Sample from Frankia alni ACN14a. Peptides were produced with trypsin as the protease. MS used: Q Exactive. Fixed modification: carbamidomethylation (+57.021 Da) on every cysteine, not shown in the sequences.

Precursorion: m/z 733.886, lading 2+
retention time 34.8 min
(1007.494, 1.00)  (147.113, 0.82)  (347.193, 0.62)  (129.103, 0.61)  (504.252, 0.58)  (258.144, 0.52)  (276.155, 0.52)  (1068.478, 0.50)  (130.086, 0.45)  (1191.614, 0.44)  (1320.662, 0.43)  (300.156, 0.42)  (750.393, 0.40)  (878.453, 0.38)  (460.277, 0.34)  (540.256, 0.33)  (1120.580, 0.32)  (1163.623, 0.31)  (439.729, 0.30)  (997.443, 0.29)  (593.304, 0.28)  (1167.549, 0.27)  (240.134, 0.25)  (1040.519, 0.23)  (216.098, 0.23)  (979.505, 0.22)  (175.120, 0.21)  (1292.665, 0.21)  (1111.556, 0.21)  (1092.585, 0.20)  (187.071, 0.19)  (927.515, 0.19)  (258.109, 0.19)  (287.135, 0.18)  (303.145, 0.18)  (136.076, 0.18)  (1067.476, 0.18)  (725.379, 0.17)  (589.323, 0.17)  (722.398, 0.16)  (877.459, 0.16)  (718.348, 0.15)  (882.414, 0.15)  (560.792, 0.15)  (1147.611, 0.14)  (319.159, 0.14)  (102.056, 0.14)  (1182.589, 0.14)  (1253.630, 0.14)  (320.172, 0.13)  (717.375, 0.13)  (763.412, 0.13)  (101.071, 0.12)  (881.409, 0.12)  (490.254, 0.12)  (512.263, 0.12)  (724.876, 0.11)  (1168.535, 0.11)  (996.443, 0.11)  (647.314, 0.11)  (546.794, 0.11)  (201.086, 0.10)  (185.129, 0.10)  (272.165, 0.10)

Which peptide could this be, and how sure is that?
YRGYPIQELAEK (confidence 99%)

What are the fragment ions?
Imm-Q at 101.071; Imm-E at 102.056; y1-H2O at 129.103; y1-NH3 at 130.086; Imm-Y at 136.076; y1 at 147.113; int LA at 185.129; int AE at 201.086; int QE at 258.109; y2-H2O at 258.144; y2 at 276.155; b2-NH3 at 303.145; b2 at 320.172; y3 at 347.193; b7++ at 439.729; y4 at 460.277; b8++ at 504.252; a4 at 512.263; b4 at 540.256; b9++ at 560.792; y5 at 589.323; y6 at 717.375; a6 at 722.398; precursor-H2O++ at 724.876; precursor-NH3++ at 725.379; b6 at 750.393; b7 at 878.453; y8 at 927.515; a8 at 979.505; b8 at 1007.494; a9 at 1092.585; b9 at 1120.580; a10 at 1163.623; b10 at 1191.614; a11 at 1292.665; b11 at 1320.662
Another precursor seems to contribute: SQAAAYNGLPTYGR/2 at m/z 734.86, with y1 at 175.120; b2 at 216.098; b3 at 287.135; y5 at 593.304; y7 at 763.412; y8 at 877.459; y9 at 1040.519; y10 at 1111.556; y11 at 1182.589; y12 at 1253.630